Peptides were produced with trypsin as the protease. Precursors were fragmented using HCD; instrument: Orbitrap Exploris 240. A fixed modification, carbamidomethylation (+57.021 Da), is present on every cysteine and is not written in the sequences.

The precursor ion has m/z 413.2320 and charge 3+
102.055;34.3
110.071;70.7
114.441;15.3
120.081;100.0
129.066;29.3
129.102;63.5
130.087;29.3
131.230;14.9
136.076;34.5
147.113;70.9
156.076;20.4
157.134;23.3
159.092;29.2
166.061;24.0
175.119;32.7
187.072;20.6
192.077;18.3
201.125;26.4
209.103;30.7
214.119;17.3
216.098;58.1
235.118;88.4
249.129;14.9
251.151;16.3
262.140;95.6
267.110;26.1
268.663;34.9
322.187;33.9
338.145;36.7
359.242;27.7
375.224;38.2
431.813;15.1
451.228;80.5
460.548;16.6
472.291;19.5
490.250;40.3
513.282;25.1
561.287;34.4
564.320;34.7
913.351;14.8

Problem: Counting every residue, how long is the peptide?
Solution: Length: 11 residues.

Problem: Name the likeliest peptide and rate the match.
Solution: IAHELLADLDK (very strong, 99%)

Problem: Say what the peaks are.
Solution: 102.055 = imm E, 110.071 = imm H, 129.102 = y1-H2O, 130.087 = y1-NH3, 147.113 = y1, 157.134 = a2, 262.140 = y2, 322.187 = b3, 338.145 = internal-AHE, 375.224 = y3, 451.228 = b4, 490.250 = y4, 561.287 = y5, 564.320 = b5

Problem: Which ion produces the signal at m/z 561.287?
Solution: The identity of the m/z 561.287 peak is y5: the last 5 residues (ADLDK), charge 1+.

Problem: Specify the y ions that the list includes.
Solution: y1, y2, y3, y4 and y5.

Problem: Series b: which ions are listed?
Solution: b3, b4 and b5.